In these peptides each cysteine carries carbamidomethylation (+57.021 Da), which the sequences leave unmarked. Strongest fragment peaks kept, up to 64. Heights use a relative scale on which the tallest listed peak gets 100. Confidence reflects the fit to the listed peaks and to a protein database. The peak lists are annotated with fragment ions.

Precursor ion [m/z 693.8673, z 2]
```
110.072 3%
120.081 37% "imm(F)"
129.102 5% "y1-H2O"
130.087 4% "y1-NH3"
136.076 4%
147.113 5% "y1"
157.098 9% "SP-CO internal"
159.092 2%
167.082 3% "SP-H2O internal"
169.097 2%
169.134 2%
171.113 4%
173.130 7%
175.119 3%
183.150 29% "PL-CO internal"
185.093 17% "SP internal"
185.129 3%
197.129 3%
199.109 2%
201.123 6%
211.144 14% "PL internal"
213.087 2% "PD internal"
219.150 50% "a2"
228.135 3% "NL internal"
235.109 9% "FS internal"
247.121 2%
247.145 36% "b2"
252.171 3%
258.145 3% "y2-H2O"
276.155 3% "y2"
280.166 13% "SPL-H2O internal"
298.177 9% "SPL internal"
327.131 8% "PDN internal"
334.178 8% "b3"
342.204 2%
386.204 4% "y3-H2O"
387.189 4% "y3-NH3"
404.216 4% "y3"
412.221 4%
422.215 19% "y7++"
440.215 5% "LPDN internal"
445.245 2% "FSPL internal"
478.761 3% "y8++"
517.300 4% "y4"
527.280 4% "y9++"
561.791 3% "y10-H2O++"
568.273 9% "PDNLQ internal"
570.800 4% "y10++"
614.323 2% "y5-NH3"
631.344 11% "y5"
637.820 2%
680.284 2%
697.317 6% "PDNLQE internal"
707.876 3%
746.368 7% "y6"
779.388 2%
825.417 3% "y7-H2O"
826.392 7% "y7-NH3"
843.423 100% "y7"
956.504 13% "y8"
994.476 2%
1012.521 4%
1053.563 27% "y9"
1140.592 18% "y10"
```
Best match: VFSPLPDNLQEK (confidence 0.99)
Mods: none | Formula: C63H99N15O20 | Calculated mass: 1385.7191 Da | Precursor mass error: +0.7 ppm | Backbone bonds with an ion: 10 of 11 | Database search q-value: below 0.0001 | Taxon: Gibberella zeae | Order not shown by the fragments: V1-F2

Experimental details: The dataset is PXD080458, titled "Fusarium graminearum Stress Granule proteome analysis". Sample from Fusarium graminearum. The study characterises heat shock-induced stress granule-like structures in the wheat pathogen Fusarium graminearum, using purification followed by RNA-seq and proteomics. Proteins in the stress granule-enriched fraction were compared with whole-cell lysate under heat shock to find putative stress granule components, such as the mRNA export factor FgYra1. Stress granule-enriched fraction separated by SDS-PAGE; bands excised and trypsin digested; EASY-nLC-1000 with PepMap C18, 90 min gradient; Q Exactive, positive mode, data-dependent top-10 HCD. Recorded for this sample: extract: stress granule-enriched fraction. The protease here was trypsin. These spectra were measured on Q Exactive.